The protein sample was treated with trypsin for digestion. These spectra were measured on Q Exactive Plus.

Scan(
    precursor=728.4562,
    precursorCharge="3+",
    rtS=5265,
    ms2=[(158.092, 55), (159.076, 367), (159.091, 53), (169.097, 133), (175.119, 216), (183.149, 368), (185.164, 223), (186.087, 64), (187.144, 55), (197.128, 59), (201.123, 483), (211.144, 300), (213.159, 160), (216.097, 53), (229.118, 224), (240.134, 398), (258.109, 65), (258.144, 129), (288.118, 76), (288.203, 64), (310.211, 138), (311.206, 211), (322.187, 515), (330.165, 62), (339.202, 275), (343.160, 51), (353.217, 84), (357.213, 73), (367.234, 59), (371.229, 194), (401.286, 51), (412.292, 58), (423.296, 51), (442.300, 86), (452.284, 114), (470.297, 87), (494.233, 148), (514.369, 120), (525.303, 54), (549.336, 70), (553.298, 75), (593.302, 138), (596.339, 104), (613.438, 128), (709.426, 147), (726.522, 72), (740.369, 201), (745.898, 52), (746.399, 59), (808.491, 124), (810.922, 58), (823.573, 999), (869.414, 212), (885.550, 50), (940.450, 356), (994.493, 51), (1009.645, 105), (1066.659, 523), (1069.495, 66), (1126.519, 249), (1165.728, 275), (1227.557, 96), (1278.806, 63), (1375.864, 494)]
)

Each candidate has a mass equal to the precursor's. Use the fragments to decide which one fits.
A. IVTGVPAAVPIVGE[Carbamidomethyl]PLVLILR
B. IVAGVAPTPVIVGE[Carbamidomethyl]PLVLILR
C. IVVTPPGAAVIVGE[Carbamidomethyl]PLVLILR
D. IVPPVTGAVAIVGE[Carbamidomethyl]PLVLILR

Which one? A, IVTGVPAAVPIVGE[Carbamidomethyl]PLVLILR. b and y ions matched: 18 for A, 14 for B, 13 for C and 14 for D.

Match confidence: very likely
Fragment annotation:
| m/z | ion |
|---|---|
| 175.119 | y1 |
| 288.203 | y2 |
| 401.286 | y3 |
| 514.369 | y4 |
| 613.438 | y5 |
| 726.522 | y6 |
| 823.573 | y7 |
| 412.292 | y7^2+ |
| 1009.645 | y8 |
| 1066.659 | y9 |
| 1165.728 | y10 |
| 1278.806 | y11 |
| 1375.864 | y12 |
| 213.159 | b2 |
| 371.229 | b4 |
| 470.297 | b5 |
| 709.426 | b8 |
| 808.491 | b9 |
| 158.092 | y1-NH3 |
| 353.217 | b4-H2O |
| 452.284 | b5-H2O |
| 549.336 | b6-H2O |
| 185.164 | a2 |
| 442.300 | a5 |
| 159.076 | internal TG |
| 169.097 | internal PA |
| 183.149 | internal PI-CO |
| 197.128 | internal VP |
| 201.123 | internal VT |
| 211.144 | internal PI |
| 240.134 | internal PAA |
| 258.144 | internal VTG |
| 310.211 | internal VPI |
| 339.202 | internal VPAA |
| 343.160 | internal VGE[Carbamidomethyl] |
| 357.213 | internal VTGV |
| 367.234 | internal PIVG |
| 423.296 | internal PLVL |
| 553.298 | internal PIVGE[Carbamidomethyl] |